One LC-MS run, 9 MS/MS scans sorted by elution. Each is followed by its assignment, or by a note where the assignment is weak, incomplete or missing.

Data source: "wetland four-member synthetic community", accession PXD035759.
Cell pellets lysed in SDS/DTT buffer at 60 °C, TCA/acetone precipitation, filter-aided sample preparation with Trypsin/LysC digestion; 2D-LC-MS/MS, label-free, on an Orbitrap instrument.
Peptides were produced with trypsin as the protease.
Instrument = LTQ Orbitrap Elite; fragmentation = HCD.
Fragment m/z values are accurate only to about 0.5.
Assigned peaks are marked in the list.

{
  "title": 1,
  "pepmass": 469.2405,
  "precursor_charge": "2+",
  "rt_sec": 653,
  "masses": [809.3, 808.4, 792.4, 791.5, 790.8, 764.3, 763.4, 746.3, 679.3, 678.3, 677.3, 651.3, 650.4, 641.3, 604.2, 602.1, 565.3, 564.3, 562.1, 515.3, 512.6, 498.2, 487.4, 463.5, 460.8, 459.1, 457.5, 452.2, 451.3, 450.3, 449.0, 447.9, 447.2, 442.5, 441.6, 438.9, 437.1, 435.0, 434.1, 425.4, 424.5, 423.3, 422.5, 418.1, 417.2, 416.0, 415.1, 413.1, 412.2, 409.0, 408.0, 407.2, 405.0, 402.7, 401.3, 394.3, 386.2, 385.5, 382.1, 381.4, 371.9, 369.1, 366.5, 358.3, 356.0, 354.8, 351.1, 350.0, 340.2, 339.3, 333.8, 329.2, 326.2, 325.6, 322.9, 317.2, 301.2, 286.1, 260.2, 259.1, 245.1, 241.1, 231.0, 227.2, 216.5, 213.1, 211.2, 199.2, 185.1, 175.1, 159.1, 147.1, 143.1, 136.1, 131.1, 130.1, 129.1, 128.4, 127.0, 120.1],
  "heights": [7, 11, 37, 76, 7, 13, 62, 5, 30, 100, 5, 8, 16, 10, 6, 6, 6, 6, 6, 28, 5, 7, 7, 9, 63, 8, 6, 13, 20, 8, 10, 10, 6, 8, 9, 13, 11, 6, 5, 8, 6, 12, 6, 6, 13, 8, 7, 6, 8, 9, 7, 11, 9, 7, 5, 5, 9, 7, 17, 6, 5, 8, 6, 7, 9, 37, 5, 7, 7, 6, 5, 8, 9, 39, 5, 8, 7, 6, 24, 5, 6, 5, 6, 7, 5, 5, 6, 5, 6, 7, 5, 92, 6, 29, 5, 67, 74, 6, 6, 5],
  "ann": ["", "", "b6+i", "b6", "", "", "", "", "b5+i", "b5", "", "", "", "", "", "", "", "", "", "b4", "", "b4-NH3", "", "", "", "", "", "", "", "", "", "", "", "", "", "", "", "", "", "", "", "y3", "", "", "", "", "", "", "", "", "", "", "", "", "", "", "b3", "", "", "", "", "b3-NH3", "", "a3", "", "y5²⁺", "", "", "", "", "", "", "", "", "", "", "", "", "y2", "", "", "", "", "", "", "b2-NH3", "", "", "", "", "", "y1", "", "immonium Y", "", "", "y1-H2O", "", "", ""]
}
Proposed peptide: NDREYIK
Probability: 0.85
PTMs: none
Chemical formula: C40H64N12O14
Bonds covered: 5 of 6
From protein: Transcription antitermination protein NusB (nusB, B8I3B0)
Residues: 40-46

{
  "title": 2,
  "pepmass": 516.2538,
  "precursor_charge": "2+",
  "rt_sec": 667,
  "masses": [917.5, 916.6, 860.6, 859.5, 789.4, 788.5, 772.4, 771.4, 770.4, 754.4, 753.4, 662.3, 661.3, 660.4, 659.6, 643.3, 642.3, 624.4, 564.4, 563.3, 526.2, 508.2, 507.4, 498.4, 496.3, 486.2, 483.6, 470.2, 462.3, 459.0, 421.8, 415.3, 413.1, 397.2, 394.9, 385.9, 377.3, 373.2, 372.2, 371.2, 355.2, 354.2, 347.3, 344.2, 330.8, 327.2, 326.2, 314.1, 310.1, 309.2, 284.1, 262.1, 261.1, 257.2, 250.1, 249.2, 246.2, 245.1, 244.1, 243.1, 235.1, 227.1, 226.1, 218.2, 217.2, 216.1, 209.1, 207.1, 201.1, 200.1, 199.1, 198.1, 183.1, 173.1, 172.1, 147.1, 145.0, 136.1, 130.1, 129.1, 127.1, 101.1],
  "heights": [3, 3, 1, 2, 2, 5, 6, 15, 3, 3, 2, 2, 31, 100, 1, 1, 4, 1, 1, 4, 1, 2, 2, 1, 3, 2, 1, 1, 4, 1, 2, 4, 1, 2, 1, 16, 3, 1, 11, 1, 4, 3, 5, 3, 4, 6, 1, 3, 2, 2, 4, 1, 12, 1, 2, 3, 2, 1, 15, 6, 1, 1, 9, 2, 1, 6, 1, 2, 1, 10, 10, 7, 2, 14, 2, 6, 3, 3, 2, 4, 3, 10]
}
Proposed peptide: none found

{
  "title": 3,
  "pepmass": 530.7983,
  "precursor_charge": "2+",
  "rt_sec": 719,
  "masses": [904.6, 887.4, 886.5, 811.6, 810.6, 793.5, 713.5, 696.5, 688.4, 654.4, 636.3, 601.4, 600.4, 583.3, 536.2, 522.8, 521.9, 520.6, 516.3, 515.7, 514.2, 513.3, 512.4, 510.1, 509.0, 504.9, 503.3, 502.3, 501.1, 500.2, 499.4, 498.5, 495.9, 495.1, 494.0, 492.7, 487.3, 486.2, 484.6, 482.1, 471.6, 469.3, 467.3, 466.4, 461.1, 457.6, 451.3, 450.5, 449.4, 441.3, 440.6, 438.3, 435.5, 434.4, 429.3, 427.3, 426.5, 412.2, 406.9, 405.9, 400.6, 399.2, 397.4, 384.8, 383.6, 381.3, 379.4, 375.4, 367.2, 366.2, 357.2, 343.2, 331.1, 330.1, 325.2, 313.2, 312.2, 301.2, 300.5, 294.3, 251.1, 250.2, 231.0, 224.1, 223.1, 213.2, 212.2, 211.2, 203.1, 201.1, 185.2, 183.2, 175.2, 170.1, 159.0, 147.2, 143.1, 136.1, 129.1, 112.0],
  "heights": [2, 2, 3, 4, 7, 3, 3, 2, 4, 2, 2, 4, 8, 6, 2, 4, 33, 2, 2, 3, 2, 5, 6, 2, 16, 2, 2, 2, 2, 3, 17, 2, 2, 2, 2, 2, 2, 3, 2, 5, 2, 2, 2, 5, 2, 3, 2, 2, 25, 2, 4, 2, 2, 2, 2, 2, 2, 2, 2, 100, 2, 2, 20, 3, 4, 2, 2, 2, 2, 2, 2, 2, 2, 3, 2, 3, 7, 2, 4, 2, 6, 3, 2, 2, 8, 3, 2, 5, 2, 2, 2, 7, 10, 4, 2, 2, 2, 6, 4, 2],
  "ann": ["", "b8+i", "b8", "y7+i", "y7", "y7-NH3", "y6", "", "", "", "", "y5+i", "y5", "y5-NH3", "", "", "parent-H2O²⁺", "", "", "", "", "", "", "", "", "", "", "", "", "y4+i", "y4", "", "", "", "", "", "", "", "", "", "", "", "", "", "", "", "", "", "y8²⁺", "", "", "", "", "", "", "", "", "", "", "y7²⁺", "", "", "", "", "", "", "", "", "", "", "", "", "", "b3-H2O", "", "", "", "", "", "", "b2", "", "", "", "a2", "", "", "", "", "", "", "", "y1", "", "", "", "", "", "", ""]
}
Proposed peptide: YSPITPARR
Probability: 0.95
PTMs: none
Chemical formula: C47H77N15O13
Bonds covered: 6 of 8
From protein: Large ribosomal subunit protein uL2 (rplB, B8I7Y2)
Residues: 6-14

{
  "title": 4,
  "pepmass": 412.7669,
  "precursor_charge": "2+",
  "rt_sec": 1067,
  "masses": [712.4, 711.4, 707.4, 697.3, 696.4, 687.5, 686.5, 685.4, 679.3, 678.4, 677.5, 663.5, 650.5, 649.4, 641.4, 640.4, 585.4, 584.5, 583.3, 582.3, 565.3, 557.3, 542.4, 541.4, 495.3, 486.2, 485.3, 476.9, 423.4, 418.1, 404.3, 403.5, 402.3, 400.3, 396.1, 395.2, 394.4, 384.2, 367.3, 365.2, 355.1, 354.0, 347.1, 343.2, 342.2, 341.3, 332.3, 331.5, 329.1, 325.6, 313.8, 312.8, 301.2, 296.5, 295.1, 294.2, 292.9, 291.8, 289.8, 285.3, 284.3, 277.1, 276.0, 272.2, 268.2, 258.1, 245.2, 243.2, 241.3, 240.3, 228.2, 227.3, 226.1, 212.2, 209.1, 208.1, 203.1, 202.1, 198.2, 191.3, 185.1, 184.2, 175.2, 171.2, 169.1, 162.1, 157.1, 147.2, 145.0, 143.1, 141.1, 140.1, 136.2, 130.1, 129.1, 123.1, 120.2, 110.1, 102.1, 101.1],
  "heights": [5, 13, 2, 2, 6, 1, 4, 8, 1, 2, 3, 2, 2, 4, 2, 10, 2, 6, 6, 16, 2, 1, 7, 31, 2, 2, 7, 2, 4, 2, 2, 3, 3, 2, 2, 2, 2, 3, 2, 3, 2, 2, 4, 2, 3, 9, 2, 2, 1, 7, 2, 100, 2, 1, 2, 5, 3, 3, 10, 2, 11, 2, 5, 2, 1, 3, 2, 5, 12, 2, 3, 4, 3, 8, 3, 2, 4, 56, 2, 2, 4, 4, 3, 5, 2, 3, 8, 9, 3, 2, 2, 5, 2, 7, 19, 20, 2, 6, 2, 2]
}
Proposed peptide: unknown

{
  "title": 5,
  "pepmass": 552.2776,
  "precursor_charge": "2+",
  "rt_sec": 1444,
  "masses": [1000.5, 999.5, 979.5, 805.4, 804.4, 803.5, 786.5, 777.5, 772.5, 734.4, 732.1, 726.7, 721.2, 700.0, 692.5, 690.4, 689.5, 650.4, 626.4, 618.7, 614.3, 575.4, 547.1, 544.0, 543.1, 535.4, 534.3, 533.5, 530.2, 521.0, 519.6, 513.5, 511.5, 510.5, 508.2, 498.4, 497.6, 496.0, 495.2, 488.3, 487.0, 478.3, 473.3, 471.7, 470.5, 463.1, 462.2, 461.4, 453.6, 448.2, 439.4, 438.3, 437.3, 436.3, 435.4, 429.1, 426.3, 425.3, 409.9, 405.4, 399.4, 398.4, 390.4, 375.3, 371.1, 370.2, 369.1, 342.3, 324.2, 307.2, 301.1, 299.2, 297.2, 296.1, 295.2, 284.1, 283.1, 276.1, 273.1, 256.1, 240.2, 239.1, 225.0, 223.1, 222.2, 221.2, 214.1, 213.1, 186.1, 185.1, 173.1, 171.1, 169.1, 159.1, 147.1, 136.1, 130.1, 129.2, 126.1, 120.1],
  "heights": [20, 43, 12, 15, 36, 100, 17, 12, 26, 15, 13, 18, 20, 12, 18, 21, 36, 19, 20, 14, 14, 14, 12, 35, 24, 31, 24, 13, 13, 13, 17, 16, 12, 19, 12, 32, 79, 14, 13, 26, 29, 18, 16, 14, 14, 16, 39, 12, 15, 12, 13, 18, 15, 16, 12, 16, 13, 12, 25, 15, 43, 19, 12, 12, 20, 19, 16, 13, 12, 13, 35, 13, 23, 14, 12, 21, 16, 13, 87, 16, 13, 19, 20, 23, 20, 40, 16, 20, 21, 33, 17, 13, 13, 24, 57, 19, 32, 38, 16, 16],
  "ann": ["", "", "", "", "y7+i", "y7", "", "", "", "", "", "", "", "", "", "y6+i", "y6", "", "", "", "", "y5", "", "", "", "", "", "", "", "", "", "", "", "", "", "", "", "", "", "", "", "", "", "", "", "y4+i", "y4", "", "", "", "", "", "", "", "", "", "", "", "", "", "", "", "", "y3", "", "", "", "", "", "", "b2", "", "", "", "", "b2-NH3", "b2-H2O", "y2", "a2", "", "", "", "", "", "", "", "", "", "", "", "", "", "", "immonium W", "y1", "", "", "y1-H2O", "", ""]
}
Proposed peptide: NWNNLSVEK
Probability: 0.99
PTMs: none
Chemical formula: C48H74N14O16
Bonds covered: 7 of 8
From protein: Uncharacterized protein (Ccel_3182, B8I0E6)
Residues: 69-77

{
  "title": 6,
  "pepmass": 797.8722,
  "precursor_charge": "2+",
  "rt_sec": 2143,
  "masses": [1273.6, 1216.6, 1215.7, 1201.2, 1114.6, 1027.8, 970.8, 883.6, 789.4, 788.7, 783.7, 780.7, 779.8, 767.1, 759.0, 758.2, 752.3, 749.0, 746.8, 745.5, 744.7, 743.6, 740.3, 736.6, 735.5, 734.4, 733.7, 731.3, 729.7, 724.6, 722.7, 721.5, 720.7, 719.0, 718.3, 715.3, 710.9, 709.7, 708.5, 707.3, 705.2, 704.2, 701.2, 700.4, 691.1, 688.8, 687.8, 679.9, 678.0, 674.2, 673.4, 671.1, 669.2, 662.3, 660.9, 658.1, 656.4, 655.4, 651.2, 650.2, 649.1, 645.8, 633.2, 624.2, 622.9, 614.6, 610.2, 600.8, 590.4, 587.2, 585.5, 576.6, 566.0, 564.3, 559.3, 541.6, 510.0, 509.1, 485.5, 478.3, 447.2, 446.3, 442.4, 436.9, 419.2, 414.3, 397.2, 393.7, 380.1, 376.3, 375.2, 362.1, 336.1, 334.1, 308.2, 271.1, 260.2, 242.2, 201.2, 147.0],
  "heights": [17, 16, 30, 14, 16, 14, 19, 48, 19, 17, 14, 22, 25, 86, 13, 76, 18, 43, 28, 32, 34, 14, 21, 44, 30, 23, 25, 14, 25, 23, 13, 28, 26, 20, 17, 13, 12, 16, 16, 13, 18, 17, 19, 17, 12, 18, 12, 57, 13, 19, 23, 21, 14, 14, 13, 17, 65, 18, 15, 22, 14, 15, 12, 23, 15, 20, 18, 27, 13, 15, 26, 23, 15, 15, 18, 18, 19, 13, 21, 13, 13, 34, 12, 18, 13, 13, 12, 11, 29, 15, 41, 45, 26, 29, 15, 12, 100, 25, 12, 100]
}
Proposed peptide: no peptide assigned

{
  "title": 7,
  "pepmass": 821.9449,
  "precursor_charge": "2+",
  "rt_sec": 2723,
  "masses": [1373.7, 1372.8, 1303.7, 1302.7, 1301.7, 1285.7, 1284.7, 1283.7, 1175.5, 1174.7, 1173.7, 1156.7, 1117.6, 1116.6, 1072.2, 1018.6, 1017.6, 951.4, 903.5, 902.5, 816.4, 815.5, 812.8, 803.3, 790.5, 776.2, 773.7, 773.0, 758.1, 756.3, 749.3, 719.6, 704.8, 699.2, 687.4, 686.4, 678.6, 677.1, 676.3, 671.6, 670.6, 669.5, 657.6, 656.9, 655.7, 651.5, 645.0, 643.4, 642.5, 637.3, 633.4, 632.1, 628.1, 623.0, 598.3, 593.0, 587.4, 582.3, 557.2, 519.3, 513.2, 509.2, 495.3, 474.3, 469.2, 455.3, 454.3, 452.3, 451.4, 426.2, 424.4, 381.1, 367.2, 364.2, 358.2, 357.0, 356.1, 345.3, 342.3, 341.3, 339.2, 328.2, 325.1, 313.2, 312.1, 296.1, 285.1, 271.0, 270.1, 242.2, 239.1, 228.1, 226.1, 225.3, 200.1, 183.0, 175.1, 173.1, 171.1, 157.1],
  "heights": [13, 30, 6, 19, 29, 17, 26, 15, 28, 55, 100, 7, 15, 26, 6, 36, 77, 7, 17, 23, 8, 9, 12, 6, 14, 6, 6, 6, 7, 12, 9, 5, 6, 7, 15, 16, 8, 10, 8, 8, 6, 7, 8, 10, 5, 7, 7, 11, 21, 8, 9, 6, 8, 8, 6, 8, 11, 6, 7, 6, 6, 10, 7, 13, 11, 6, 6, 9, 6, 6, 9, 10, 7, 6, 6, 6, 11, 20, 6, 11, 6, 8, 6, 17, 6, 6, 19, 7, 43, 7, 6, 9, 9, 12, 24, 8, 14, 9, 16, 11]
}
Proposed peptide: unassigned

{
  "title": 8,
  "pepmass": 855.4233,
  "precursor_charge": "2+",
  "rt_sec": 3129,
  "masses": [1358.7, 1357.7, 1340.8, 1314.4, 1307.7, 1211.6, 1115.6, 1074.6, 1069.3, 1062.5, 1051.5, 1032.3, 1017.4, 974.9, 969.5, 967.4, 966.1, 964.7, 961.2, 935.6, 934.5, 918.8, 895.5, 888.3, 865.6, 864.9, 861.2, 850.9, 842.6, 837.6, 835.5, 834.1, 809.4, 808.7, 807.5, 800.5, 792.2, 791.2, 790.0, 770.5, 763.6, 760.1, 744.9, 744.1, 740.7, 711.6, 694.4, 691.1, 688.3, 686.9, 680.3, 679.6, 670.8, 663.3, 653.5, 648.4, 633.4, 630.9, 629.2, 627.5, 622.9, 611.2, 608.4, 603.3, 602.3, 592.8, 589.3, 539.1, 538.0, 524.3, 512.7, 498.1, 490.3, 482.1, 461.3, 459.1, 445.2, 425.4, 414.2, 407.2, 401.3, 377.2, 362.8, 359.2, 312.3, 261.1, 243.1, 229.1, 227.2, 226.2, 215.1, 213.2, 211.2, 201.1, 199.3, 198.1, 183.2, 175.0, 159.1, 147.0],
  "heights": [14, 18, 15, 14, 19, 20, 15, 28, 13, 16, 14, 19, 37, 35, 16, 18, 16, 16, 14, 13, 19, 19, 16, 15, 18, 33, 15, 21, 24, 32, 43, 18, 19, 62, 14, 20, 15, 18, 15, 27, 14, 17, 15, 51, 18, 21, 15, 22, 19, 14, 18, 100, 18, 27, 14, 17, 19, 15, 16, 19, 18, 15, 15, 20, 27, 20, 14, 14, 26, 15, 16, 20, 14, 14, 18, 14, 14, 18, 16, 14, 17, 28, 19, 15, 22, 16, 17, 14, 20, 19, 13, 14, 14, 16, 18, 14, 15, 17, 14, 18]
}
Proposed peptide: no peptide assigned

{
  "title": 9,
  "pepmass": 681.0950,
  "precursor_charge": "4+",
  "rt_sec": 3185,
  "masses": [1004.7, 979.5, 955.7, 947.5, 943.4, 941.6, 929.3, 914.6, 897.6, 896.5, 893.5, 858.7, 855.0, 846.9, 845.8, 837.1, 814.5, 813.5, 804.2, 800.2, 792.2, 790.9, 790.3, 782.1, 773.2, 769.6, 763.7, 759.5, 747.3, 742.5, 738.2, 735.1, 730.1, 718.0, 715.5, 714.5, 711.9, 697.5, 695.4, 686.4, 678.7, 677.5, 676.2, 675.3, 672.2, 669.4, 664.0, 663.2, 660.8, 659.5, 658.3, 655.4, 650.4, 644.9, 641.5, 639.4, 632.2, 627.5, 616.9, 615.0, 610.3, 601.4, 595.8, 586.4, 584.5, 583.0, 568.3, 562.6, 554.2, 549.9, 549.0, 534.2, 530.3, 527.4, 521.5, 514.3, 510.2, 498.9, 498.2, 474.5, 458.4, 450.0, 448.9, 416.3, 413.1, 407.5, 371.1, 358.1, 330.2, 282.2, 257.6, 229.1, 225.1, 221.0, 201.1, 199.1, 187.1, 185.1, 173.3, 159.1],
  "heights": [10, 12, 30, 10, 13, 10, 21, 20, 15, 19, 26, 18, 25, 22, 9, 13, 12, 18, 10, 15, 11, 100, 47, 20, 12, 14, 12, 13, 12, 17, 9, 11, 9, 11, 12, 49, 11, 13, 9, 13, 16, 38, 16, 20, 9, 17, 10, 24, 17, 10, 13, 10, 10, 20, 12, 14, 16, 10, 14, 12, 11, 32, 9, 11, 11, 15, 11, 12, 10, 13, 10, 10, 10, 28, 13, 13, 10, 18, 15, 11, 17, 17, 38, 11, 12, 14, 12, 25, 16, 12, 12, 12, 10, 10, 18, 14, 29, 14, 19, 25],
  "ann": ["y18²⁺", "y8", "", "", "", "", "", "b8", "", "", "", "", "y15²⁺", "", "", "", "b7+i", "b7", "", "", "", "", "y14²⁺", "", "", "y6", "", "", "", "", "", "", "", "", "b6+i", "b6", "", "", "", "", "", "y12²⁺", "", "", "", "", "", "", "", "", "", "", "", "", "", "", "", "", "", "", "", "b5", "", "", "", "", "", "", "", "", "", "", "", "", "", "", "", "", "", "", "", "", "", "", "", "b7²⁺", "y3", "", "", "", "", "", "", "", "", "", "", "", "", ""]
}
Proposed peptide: RAEPFIVTVEPETADSPLHFNSHK
Probability: 0.90
PTMs: none
Chemical formula: C122H185N33O38
Bonds covered: 10 of 23
From protein: Transcriptional regulator, XRE family (Ccel_0495, B8I6I5)
Residues: 107-130